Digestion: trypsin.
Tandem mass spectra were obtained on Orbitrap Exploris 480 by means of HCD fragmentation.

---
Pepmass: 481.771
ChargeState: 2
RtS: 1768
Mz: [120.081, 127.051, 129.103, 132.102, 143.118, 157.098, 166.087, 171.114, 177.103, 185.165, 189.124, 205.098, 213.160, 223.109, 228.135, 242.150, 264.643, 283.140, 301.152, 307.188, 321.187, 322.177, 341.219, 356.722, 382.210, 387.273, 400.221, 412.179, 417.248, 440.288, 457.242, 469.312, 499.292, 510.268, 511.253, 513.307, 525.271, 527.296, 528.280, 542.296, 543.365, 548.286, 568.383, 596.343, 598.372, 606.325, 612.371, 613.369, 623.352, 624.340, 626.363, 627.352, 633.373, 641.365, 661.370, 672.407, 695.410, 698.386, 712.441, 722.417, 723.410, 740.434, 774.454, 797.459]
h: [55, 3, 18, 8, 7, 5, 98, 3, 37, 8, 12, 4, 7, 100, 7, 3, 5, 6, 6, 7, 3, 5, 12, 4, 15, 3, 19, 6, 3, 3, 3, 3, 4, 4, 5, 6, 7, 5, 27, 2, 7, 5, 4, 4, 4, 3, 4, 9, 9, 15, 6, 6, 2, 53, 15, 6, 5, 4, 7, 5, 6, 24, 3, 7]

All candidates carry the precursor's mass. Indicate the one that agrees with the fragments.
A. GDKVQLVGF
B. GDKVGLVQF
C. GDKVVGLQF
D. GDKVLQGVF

GDKVQLVGF, choice A. b and y ions with a match: 11 for A, 5 for B, 5 for C and 9 for D.

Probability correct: 99%
Matched peaks:
120.081  imm. F
129.103  VG-CO internal
157.098  VG internal
166.087  y1+
185.165  LV-CO internal
205.098  y2-H2O+
213.160  LV internal
223.109  y2+
228.135  VQ internal
242.150  QL internal
264.643  b5++
283.140  b3-H2O+
301.152  b3+
321.187  b6++
322.177  y3+
341.219  VQL internal
382.210  b4-H2O+
400.221  b4+
417.248  y4-H2O+
440.288  VQLV internal
469.312  KVQL internal
510.268  b5-H2O+
511.253  b5-NH3+
528.280  b5+
613.369  a6+
623.352  b6-H2O+
624.340  b6-NH3+
641.365  b6+
712.441  a7+
722.417  b7-H2O+
723.410  b7-NH3+
740.434  b7+
797.459  b8+